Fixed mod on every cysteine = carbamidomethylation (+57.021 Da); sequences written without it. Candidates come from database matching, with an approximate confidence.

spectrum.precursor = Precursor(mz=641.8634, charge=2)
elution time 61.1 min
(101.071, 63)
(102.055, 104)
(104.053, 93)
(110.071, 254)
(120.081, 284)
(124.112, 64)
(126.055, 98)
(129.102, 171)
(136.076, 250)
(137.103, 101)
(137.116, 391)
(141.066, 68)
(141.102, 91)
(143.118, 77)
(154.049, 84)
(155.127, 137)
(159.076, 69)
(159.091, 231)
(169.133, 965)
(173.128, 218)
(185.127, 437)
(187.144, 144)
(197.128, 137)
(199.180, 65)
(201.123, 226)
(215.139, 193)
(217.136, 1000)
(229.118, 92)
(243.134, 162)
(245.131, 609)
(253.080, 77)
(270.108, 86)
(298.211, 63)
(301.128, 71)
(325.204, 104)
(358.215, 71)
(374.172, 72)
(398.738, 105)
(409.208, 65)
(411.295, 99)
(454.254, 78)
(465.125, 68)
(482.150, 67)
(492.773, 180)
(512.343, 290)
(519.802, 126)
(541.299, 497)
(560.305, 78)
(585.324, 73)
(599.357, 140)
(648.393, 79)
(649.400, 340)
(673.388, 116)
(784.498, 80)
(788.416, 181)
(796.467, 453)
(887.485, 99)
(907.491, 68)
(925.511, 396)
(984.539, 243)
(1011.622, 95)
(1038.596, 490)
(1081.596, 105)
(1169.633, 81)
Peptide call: LMLEFHTLLR[Label:13C(6)15N(4)] (prob. 99%)
Monoisotopic mass: 1281.7143 Da
Mass error: -1.6 ppm
Explained intensity: 52%
Cleavages seen: 9 of 9
Species: Homo sapiens
Fragment matches:
(101.071, 63) n/a
(102.055, 104) imm E
(104.053, 93) imm M
(110.071, 254) imm H
(120.081, 284) imm F
(124.112, 64) n/a
(126.055, 98) n/a
(129.102, 171) n/a
(136.076, 250) n/a
(137.103, 101) n/a
(137.116, 391) n/a
(141.066, 68) n/a
(141.102, 91) n/a
(143.118, 77) n/a
(154.049, 84) n/a
(155.127, 137) n/a
(159.076, 69) n/a
(159.091, 231) n/a
(169.133, 965) n/a
(173.128, 218) n/a
(185.127, 437) y1
(187.144, 144) internal TL-CO
(197.128, 137) internal TL-H2O
(199.180, 65) n/a
(201.123, 226) n/a
(215.139, 193) internal TL
(217.136, 1000) a2
(229.118, 92) n/a
(243.134, 162) internal LE
(245.131, 609) b2
(253.080, 77) n/a
(270.108, 86) n/a
(298.211, 63) y2
(301.128, 71) n/a
(325.204, 104) y5++
(358.215, 71) b3
(374.172, 72) internal MLE
(398.738, 105) y6++
(409.208, 65) n/a
(411.295, 99) y3
(454.254, 78) y7-H2O++
(465.125, 68) n/a
(482.150, 67) n/a
(492.773, 180) n/a
(512.343, 290) y4
(519.802, 126) y8++
(541.299, 497) n/a
(560.305, 78) n/a
(585.324, 73) y9++
(599.357, 140) n/a
(648.393, 79) n/a
(649.400, 340) y5
(673.388, 116) n/a
(784.498, 80) n/a
(788.416, 181) n/a
(796.467, 453) y6
(887.485, 99) n/a
(907.491, 68) n/a
(925.511, 396) y7
(984.539, 243) n/a
(1011.622, 95) n/a
(1038.596, 490) y8
(1081.596, 105) n/a
(1169.633, 81) y9

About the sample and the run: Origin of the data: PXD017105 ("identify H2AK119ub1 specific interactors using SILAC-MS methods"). Sampled organism(s): Homo sapiens. The sample: strain: HEK293T; material: nuclear extract pull-down; extract: mononucleosome pull-down, in-gel digest; bait: H2AK119ub1 mononucleosome and unmodified H2A mononucleosome mixed. The protein sample was treated with trypsin for digestion. Fragmentation was carried out by HCD, with Q Exactive as the instrument.